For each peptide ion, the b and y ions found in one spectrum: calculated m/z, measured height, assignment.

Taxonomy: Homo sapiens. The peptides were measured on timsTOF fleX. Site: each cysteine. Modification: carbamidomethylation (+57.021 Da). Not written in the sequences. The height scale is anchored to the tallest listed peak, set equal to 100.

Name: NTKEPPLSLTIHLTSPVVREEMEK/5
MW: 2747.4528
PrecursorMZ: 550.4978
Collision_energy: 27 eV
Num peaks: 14
334.1741 100 b6(2+)
344.1928 45 b3
473.2354 23 b4
558.7896 70 y9(2+)
570.2882 20 b5
652.8294 47 y11(2+)
665.2811 27 y5
709.3714 62 y12(2+)
777.9009 55 y13(2+)
780.4250 26 b7
821.3822 70 y6
884.9667 41 y15(2+)
985.0248 50 y17(2+)
1116.5718 46 y9

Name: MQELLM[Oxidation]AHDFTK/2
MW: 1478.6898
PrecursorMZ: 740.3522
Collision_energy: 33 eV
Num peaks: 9
395.2289 88 y3
502.2330 73 b4
647.3148 67 y5
970.4485 100 b8
978.4713 14 y8
1085.4755 42 b9
1091.5554 89 y9
1220.5980 59 y10
1232.5438 83 b10

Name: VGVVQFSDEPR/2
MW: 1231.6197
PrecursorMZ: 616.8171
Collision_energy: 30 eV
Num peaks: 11
256.1656 23 b3
355.2340 24 b4
401.2143 20 y3
516.2413 50 y4
603.2733 61 y5
750.3417 56 y6
878.4003 44 y7
961.4625 11 b9
977.4687 100 y8
1076.5371 26 y9
1133.5586 10 y10